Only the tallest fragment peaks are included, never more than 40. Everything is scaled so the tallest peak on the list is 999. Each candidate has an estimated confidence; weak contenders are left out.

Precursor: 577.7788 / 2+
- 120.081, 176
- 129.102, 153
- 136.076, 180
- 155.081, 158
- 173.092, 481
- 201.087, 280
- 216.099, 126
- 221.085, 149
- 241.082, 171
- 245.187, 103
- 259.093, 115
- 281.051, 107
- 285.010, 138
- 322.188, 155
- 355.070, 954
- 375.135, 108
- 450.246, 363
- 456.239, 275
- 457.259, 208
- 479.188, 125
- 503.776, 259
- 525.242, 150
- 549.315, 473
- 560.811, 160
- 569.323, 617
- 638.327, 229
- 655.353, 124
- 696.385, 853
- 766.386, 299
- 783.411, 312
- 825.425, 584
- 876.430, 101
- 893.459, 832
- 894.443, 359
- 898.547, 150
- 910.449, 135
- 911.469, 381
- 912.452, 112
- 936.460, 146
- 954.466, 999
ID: AEEEFVQRF 99%
Mods: none; Formula: C52H75N13O17; Theoretical neutral mass: 1153.5404 Da; Precursor mass error: +2.3 ppm; Cleavages seen: 6 of 8; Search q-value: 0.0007; Organism: Homo sapiens; Measured neutral mass: 1153.543 Da; Residues the ladder does not order: A1-E2, R8-F9
Explained peaks:
| m/z | ion |
|---|---|
| 120.081 | imm(F) |
| 173.092 | a2+ |
| 201.087 | b2+ |
| 322.188 | y2+ |
| 450.246 | y3+ |
| 549.315 | y4+ |
| 696.385 | y5+ |
| 825.425 | y6+ |
| 936.460 | y7-H2O+ |
| 954.466 | y7+ |

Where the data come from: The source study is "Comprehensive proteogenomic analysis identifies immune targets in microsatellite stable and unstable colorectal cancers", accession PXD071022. Origin (species): Homo sapiens. Recorded for this sample: material: primary tumor tissue (colon); clinical group: colorectal adenocarcinoma; extract: HLA class I peptides (W6/32 immunoprecipitation). Sample preparation did not include digestion with a protease. Instrument for these spectra: Orbitrap Ascend.